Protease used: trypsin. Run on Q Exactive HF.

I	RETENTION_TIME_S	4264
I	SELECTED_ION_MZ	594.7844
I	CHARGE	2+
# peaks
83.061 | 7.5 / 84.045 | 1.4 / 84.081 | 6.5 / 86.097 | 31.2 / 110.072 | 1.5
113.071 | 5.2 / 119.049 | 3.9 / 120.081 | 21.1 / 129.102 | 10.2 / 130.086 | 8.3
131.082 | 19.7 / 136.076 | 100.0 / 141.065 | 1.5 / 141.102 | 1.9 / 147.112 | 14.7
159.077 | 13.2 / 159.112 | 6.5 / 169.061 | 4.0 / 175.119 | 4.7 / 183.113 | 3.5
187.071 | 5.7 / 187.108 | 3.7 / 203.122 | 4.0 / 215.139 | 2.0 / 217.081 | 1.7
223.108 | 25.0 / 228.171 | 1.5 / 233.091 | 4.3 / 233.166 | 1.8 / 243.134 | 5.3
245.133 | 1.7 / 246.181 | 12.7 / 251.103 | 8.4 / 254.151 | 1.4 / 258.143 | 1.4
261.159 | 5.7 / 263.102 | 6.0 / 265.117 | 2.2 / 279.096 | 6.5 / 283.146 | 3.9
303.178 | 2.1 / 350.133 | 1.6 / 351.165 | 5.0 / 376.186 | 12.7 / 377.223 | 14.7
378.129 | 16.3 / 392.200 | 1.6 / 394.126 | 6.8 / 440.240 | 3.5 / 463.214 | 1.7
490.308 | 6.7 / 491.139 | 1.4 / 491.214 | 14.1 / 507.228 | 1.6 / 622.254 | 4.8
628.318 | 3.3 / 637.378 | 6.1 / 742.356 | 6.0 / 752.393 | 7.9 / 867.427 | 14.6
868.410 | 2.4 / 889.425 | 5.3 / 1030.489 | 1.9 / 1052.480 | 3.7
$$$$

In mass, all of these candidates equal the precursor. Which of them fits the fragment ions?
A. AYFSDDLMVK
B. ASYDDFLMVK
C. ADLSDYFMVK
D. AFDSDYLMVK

It's B: ASYDDFLMVK. b and y ions matched in the spectrum: 4 for A, 9 for B, 5 for C and 4 for D.

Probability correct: 0.99
Identified fragments: 136.08 immonium Y, 86.10 immonium L/I, 223.11 int SY-CO, 120.08 immonium F, 131.08 a2, 378.13 int DDF, 147.11 y1, 377.22 y3, 867.43 y7, 491.21 int DDFL, 159.08 b2, 246.18 y2, 376.19 int DFL, 129.10 y1-H2O, 251.10 int SY, 130.09 y1-NH3, 752.39 y6, 394.13 int YDD, 490.31 y4, 84.08 immonium K-NH3, 279.10 int YD, 637.38 y5, 263.10 int DF, 261.16 int FL, 233.09 int SY-H2O, 1030.49 y8, 233.17 int FL-CO, 245.13 int LM, 392.20 int FLM, 507.23 int DFLM, 141.07 b2-H2O, 228.17 y2-H2O
Probable co-eluting peptide: EGLSVLEYFNSTHGAR, 3+, precursor 593.96. Ions: 175.12 y1, 187.07 b2, 303.18 y3, 628.32 y6, 742.36 y7, 889.43 y8